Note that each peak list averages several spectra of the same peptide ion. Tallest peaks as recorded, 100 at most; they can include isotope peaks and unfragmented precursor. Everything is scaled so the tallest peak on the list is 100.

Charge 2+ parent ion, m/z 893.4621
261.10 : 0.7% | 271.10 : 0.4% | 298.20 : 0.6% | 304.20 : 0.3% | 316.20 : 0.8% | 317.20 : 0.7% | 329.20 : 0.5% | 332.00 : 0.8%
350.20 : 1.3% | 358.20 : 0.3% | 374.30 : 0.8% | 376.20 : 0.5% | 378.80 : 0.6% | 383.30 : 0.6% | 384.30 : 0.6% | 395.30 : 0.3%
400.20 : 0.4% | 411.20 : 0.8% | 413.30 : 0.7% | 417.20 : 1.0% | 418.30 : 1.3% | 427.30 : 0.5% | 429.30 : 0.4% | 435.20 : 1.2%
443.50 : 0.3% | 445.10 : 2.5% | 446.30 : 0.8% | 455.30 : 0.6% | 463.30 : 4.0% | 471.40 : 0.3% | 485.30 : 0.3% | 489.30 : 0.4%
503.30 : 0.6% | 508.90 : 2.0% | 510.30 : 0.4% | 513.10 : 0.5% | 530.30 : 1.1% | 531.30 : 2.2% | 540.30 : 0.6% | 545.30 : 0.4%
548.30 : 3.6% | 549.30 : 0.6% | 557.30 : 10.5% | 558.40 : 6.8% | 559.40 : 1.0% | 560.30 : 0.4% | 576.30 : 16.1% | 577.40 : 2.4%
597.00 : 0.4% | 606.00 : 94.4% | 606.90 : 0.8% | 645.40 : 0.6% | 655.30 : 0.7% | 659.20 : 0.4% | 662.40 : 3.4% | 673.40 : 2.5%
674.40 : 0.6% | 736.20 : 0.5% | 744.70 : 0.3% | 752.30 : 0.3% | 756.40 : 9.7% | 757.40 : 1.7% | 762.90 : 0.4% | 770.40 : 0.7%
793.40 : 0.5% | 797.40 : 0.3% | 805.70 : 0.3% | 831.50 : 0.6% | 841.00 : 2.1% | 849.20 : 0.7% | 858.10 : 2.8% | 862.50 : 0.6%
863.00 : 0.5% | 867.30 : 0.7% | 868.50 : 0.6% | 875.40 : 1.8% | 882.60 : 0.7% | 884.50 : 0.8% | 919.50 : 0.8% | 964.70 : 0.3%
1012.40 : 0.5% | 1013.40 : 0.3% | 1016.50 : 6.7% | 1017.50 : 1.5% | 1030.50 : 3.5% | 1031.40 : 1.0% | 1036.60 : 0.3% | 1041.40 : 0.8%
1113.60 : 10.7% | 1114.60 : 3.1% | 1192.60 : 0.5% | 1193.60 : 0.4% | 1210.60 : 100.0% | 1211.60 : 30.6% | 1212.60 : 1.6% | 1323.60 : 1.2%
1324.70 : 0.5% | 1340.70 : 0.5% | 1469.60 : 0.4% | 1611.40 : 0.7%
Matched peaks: 756.40 y7, 1016.50 y9, 508.90 y9++, 1113.60 y10, 557.30 y10++, 1210.60 y11, 606.00 y11++, 662.40 y12++, 463.30 b4, 576.30 b5, 673.40 b6, 1030.50 b9, 445.10 b4-H2O, 548.30 a5, 577.40 b5 M+1, 674.40 b6 M+1, 757.40 y7 M+1, 1017.50 y9 M+1, 1031.40 b9 M+1, 1114.60 y10 M+1, 1211.60 y11 M+1
Hits:
1. LSDFLPPPYPNVEAAR	90%
Chemical formula: C83H124N20O24
Theoretical neutral mass: 1784.9097 Da
Matched intensity: 84%
Order not fixed by the main ion series: L1-F4, P8-Y9, P10-R16

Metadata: This one is from Schizosaccharomyces pombe. Fragmentation technique: CID. Fragments were measured at unit resolution, so match them within 0.5 m/z.